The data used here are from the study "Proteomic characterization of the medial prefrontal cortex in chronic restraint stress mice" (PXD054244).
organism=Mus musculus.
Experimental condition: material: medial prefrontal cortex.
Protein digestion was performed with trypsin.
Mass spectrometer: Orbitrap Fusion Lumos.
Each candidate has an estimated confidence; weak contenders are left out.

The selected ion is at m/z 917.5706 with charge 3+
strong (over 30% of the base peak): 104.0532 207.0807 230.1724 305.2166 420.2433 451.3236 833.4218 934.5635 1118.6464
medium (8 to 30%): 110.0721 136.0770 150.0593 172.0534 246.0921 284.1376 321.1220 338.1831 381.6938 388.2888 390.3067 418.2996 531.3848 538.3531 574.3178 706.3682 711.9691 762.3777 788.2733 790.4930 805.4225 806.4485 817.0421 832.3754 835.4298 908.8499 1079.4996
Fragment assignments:
y1 451.3236
y2 538.3531
y6 934.5635
y8 1118.6464
b1 418.2996
b2 531.3848
b5 790.4930
b8^2+ 711.9691
b10^2+ 817.0421
a1 390.3067
cleaved tag 305.2166
Proposed sequence: [TMTpro]-LLTSALSK[TMTpro]PLPSPEGISK[TMTpro]
Chance of being right: 90%
Modified residues: a TMTpro tag on the N-terminus, a TMTpro tag on K8 and a TMTpro tag on K18 | Chemical formula: C107[13C]21H219N23[15N]6O35 | Monoisotopic mass: 2749.6775 Da | Precursor error: +4.5 ppm | From protein: Family with sequence similarity 217, member B (Fam217b, A2AJW5) | Protein positions: 231-248 | Neutral mass: 2749.690 Da | Stretches of unproven order: T3-A5, L6-K8, P9-L10, P11-S12, P13-I16